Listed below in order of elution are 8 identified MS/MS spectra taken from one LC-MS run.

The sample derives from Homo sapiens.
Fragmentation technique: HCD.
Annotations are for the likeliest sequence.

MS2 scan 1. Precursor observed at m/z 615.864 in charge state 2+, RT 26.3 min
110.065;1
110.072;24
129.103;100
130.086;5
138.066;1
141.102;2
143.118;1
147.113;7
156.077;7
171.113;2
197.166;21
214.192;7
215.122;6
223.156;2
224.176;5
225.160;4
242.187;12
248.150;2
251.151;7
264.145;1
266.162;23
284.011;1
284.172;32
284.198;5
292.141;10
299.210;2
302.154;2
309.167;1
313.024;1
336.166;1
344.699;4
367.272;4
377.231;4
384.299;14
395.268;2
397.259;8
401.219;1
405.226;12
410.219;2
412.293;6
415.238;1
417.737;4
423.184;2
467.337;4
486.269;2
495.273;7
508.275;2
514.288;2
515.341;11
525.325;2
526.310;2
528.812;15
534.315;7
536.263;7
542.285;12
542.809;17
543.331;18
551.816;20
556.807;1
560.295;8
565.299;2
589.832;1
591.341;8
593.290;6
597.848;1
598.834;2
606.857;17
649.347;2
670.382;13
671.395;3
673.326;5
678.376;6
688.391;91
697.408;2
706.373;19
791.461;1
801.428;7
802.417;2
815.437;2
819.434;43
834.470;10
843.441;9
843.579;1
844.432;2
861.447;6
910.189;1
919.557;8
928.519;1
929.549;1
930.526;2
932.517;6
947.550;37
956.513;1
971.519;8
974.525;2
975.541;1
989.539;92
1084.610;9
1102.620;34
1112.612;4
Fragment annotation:
147.113  y(1) +K
284.172  y(2) +H
397.259  y(3) +I
534.315  y(4) +H
591.341  y(5) +G
688.391  y(6) +P
344.699  y(6)++
819.434  y(7) +M
410.219  y(7)++
932.517  y(8) +I
989.539  y(9) +G
495.273  y(9)++
1102.620  y(10) +I
551.816  y(10)++
242.187  b(2) +KI
299.210  b(3) +G
412.293  b(4) +I
543.331  b(5) +M
697.408  b(7) +PG
834.470  b(8) +H
417.737  b(8)++
947.550  b(9) +I
1084.610  b(10) +H
542.809  b(10)++
129.103  y(1)-H2O
130.086  y(1)-NH3
266.162  y(2)-H2O
224.176  b(2)-H2O
225.160  b(2)-NH3
395.268  b(4)-NH3
525.325  b(5)-H2O
526.310  b(5)-NH3
929.549  b(9)-H2O
930.526  b(9)-NH3
214.192  a(2)
384.299  a(4)
515.341  a(5)
919.557  a(9)
606.857  prec-H2O++
143.118  internal IG-CO
171.113  internal IG
223.156  internal HI-CO
251.151  internal HI
284.198  internal IGI
292.141  internal PGH
302.154  internal GIM
405.226  internal PGHI
415.238  internal IGIM
423.184  internal MPGH
542.285  internal PGHIH
110.072  H immonium
Call: KIGIMPGHIHK (prob. 0.99)
Monoisotopic mass: 1229.7067 Da; Share of listed intensity explained: 79%

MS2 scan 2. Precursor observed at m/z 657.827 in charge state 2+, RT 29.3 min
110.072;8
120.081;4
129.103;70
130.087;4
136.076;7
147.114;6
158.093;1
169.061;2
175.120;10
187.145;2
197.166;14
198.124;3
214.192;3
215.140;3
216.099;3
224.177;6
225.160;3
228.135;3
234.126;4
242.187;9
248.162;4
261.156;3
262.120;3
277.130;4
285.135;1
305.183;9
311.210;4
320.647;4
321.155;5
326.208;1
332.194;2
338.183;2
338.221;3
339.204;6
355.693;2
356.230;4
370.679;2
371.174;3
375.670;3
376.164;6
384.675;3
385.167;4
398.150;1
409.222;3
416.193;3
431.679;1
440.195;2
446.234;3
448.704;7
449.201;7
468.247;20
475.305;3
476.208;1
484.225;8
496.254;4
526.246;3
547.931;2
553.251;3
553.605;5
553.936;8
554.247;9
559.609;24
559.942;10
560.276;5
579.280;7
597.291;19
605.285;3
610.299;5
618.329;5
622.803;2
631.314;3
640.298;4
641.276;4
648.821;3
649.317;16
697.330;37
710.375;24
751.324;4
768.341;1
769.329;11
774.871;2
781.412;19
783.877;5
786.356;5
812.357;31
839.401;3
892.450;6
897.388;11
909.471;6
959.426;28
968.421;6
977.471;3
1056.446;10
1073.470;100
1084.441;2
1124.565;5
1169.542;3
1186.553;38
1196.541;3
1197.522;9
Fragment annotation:
175.120  y(1) +R
338.183  y(2) +Y
409.222  y(3) +A
496.254  y(4) +S
610.299  y(5) +N
697.330  y(6) +S
812.357  y(7) +D
959.426  y(8) +F
1073.470  y(9) +N
1186.553  y(10) +I
242.187  b(2) +KI
356.230  b(3) +N
618.329  b(5) +FD
977.471  b(9)
158.093  y(1)-NH3
321.155  y(2)-NH3
1056.446  y(9)-NH3
224.177  b(2)-H2O
225.160  b(2)-NH3
338.221  b(3)-H2O
339.204  b(3)-NH3
214.192  a(2)
648.821  prec-H2O++
649.317  prec-NH3++
228.135  internal IN
234.126  internal NF-CO
262.120  internal NF
120.081  F immonium
136.076  Y immonium
Call: KINFDSNSAYR (prob. 0.99)
Monoisotopic mass: 1313.6364 Da; Share of listed intensity explained: 43%

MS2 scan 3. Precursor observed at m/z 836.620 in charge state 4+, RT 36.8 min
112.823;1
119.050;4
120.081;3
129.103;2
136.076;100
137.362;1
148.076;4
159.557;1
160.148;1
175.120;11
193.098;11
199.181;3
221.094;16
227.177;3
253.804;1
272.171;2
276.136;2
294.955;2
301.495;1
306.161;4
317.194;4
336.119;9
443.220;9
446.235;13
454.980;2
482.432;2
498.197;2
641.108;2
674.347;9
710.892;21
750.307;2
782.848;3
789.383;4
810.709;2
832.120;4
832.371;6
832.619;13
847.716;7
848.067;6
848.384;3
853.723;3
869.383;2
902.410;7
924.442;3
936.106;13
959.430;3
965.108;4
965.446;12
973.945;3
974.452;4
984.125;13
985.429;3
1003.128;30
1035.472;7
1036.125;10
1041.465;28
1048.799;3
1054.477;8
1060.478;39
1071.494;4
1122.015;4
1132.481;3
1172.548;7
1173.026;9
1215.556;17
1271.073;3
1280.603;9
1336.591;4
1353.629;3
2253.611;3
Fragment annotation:
974.452  y(16)++
1071.494  y(18)++ +GH
1122.015  y(19)++ +T
1172.548  y(20)++ +T
853.723  y(22)+++ +QS
1353.629  y(23)++ +F
965.446  y(25)+++ +ST
221.094  b(2) +YG
336.119  b(3) +D
1271.073  y(22)-H2O++
1173.026  b(22)-H2O++
193.098  a(2)
832.120  prec-H2O++++
832.371  prec-NH3++++
120.081  F immonium
136.076  Y immonium
832.619  prec-NH3++++ isotope
Call: YGDGGSTFQSTTGHC[Carbamidomethyl]VHM[Oxidation]RGLPYRATENDI (prob. 0.90)
Monoisotopic mass: 3342.4782 Da; Share of listed intensity explained: 38%

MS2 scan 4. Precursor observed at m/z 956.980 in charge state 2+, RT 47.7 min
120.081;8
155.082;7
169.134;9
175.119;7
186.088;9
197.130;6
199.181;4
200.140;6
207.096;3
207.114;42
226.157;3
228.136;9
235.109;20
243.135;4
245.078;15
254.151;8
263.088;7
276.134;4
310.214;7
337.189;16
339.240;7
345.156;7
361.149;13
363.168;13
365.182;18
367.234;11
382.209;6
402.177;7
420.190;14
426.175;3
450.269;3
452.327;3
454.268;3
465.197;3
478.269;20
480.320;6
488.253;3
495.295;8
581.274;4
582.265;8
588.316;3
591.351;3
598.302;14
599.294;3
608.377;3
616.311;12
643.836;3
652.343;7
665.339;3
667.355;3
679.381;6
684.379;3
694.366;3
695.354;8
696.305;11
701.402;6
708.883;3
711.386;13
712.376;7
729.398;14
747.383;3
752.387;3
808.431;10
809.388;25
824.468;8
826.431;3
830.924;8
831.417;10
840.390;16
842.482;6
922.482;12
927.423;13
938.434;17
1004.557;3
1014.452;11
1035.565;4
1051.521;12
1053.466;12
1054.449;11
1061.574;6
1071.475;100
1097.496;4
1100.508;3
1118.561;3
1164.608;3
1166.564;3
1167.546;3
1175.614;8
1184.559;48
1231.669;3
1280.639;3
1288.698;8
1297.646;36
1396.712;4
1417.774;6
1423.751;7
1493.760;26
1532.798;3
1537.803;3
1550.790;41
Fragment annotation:
263.088  y(2) +ED
840.390  y(8)
927.423  y(9) +S
1014.452  y(10) +S
1071.475  y(11) +G
1184.559  y(12) +I
1297.646  y(13) +L
1396.712  y(14) +V
1493.760  y(15) +P
747.383  y(15)++
1550.790  y(16) +G
235.109  b(2) +SF
363.168  b(3) +Q
420.190  b(4) +G
616.311  b(6) +PV
729.398  b(7) +L
842.482  b(8) +I
1423.751  b(15)
712.376  b(15)++
245.078  y(2)-H2O
1053.466  y(11)-H2O
1054.449  y(11)-NH3
830.924  y(17)-H2O++
831.417  y(17)-NH3++
345.156  b(3)-H2O
402.177  b(4)-H2O
598.302  b(6)-H2O
711.386  b(7)-H2O
824.468  b(8)-H2O
207.114  a(2)
588.316  a(6)
701.402  a(7)
155.082  internal GP
169.134  internal PV-CO
186.088  internal QG
197.130  internal PV
200.140  internal NI-CO
228.136  internal NI
243.135  internal IE
254.151  internal GPV
276.134  internal FQ
310.214  internal PVL
367.234  internal GPVL
382.209  internal QGPV
480.320  internal PVLIG
120.081  F immonium
Call: SFQGPVLIGSSHGGVNIED (prob. 0.99)
Monoisotopic mass: 1911.9327 Da; Share of listed intensity explained: 66%

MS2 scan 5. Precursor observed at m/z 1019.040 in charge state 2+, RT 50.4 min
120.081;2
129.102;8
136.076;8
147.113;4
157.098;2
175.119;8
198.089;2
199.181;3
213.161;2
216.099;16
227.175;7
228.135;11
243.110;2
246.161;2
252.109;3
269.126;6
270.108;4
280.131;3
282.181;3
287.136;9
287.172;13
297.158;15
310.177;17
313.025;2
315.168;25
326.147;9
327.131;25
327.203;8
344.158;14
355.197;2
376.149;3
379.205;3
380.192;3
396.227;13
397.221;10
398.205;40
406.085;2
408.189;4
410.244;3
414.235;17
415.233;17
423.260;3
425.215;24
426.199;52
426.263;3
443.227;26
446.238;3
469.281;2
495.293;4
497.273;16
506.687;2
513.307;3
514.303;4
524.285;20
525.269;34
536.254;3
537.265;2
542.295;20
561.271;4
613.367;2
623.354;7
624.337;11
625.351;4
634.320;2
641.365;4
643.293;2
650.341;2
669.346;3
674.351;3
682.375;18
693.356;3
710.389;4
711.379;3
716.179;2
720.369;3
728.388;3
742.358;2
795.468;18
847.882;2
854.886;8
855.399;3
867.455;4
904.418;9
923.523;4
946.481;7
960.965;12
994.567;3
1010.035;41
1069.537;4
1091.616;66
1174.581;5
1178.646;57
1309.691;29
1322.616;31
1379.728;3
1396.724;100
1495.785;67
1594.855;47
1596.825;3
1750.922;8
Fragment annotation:
147.113  y(1) +K
310.177  y(2) +Y
423.260  y(3) +I
625.351  y(5) +TT
682.375  y(6) +G
795.468  y(7) +L
923.523  y(8) +Q
994.567  y(9) +A
1091.616  y(10) +P
1178.646  y(11) +S
1309.691  y(12) +M
1396.724  y(13) +S
1495.785  y(14) +V
1594.855  y(15) +V
216.099  b(2) +QS
287.136  b(3) +A
344.158  b(4) +G
443.227  b(5) +V
542.295  b(6) +V
641.365  b(7) +V
728.388  b(8) +S
946.481  b(10) +MS
129.102  y(1)-H2O
867.455  y(17)-NH3++
198.089  b(2)-H2O
269.126  b(3)-H2O
270.108  b(3)-NH3
326.147  b(4)-H2O
327.131  b(4)-NH3
425.215  b(5)-H2O
426.199  b(5)-NH3
524.285  b(6)-H2O
525.269  b(6)-NH3
623.354  b(7)-H2O
624.337  b(7)-NH3
710.389  b(8)-H2O
711.379  b(8)-NH3
1596.825  b(17)-H2O
415.233  a(5)
514.303  a(6)
613.367  a(7)
1010.035  prec-H2O++
157.098  internal GV
228.135  internal AGV
297.158  internal PAQ
315.168  internal SAGV
327.203  internal AGVV
410.244  internal PAQL
136.076  Y immonium
Call: QSAGVVVSMSPAQLGTTIYK (prob. 0.99)
Monoisotopic mass: 2036.0612 Da; Share of listed intensity explained: 75%

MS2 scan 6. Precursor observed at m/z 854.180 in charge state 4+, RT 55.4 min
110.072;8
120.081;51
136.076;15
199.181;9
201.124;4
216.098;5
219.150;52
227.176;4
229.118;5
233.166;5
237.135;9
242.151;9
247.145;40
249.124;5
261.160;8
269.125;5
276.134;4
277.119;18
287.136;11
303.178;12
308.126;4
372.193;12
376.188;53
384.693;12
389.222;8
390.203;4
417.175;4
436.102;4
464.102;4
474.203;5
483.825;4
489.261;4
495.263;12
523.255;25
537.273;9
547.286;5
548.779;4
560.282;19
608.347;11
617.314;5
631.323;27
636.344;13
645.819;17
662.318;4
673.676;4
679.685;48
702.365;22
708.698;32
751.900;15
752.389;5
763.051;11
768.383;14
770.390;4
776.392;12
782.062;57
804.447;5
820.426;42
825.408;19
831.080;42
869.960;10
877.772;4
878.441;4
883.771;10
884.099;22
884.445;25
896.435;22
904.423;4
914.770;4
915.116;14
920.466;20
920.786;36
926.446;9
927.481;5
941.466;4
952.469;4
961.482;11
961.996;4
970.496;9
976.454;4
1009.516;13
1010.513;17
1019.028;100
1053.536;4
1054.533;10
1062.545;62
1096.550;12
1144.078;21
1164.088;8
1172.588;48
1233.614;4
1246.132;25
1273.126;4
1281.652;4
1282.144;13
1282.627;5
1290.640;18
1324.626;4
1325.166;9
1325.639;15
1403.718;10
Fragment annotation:
303.178  y(3) +AGR
560.282  y(6) +AGE
631.323  y(7) +A
768.383  y(8) +H
384.693  y(8)++
896.435  y(10) +GA
1009.516  y(11) +L
1096.550  y(12) +S
548.779  y(12)++
1233.614  y(13) +H
617.314  y(13)++
1290.640  y(14) +G
645.819  y(14)++
1403.718  y(15) +I
702.365  y(15)++
751.900  y(16)++ +V
820.426  y(17)++ +H
547.286  y(17)+++
869.960  y(18)++ +V
970.496  y(20)++ +SN
1019.028  y(21)++ +P
679.685  y(21)+++
1062.545  y(22)++ +S
708.698  y(22)+++
1144.078  y(23)++ +Y
763.051  y(23)+++
1172.588  y(24)++ +G
782.062  y(24)+++
1246.132  y(25)++ +F
831.080  y(25)+++
1281.652  y(26)++ +A
1325.166  y(27)++ +S
883.771  y(27)+++
926.446  y(28)+++ +Q
247.145  b(2) +FV
376.188  b(3) +E
523.255  b(4) +F
636.344  b(5) +L
961.482  y(20)-H2O++
961.996  y(20)-NH3++
1010.513  y(21)-NH3++
1164.088  y(24)-NH3++
1273.126  y(26)-NH3++
1053.536  b(19)-NH3++
219.150  a(2)
495.263  a(4)
608.347  a(5)
201.124  internal SL
216.098  internal QS
229.118  internal VE
233.166  internal FL-CO
237.135  internal VH
242.151  internal LQ
249.124  internal EF-CO
261.160  internal FL
269.125  internal QSA-H2O
276.134  internal AFG
277.119  internal EF
287.136  internal QSA
308.126  internal GYS
372.193  internal EFL-H2O
389.222  internal FLQ
390.203  internal EFL
110.072  H immonium
120.081  F immonium
136.076  Y immonium
884.099  y(27)+++ isotope
1282.144  y(26)++ isotope
Call: FVEFLQSAFGYSPSNVHVIGHSLGAHAAGEAGR picked at isotope +1 (prob. 0.90)
Monoisotopic mass: 3411.6749 Da; Share of listed intensity explained: 83%

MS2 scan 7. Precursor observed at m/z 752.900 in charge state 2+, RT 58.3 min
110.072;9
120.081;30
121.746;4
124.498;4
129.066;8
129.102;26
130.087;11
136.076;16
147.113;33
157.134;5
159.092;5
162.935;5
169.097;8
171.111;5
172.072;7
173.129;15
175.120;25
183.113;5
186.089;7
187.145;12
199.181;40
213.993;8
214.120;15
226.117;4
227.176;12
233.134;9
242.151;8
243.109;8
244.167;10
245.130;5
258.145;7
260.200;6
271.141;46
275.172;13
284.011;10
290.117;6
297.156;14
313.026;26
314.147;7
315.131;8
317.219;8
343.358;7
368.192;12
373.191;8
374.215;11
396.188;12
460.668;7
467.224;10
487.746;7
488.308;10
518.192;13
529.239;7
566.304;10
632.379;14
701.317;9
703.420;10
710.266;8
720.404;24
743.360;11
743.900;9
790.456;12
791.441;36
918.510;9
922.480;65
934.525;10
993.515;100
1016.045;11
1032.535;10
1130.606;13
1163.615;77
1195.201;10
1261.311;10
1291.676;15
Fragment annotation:
147.113  y(1) +K
260.200  y(2) +I
488.308  y(4) +DI
720.404  y(6) +TM
791.441  y(7) +A
922.480  y(8) +M
993.515  y(9) +A
1163.615  y(11) +GL
1291.676  y(13) +GA
214.120  b(2) +VN
271.141  b(3) +G
129.102  y(1)-H2O
130.087  y(1)-NH3
566.304  b(7)-NH3
743.900  prec-H2O++
129.066  internal GA
172.072  internal NG
186.089  internal GAG
199.181  internal II-CO
227.176  internal II
242.151  internal AGL
243.109  internal NGA
373.191  internal GLAM
Call: VNGAGLAMATMDIIK (prob. 0.99)
Monoisotopic mass: 1503.7789 Da; Share of listed intensity explained: 53%

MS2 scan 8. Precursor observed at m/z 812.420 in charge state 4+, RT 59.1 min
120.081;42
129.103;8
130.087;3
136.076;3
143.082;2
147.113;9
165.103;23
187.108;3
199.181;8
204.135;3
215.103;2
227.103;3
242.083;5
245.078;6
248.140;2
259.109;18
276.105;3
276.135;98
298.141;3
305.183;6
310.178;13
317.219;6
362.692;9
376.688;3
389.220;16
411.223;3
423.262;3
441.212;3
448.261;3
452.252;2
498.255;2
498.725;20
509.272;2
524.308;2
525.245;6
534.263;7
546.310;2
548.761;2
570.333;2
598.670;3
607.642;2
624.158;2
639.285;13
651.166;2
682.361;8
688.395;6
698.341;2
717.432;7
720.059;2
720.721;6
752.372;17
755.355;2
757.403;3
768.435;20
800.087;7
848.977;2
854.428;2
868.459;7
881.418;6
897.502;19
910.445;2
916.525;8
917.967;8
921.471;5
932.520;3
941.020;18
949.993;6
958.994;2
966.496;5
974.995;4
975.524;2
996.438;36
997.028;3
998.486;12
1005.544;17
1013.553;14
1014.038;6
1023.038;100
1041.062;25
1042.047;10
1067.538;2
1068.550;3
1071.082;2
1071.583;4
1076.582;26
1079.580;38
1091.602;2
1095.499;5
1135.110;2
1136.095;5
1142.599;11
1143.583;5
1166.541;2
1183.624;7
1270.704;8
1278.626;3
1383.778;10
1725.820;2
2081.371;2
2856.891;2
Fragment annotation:
147.113  y(1) +K
317.219  y(3) +GI
688.395  y(6) +IEE
1013.553  y(9) +PID
1142.599  y(10) +E
1270.704  y(11) +K
1383.778  y(12) +I
848.977  y(15)++ +EAI
897.502  y(16)++ +P
598.670  y(16)+++
941.020  y(17)++ +S
1005.544  y(18)++ +E
1041.062  y(19)++ +A
1076.582  y(20)++ +A
1183.624  y(22)++ +DV
525.245  b(6)
639.285  b(7) +N
752.372  b(8) +I
376.688  b(8)++
881.418  b(9) +E
441.212  b(9)++
996.438  b(10) +D
498.725  b(10)++
1095.499  b(11) +V
1166.541  b(12) +A
129.103  y(1)-H2O
130.087  y(1)-NH3
997.028  y(18)-NH3++
298.141  internal PEA
411.223  internal PEAI
524.308  internal PEAII
Call: SSHGGVNIEDVAAESPEAIIKEPIDIEEGIK (prob. 0.98)
Monoisotopic mass: 3245.6303 Da; Share of listed intensity explained: 34%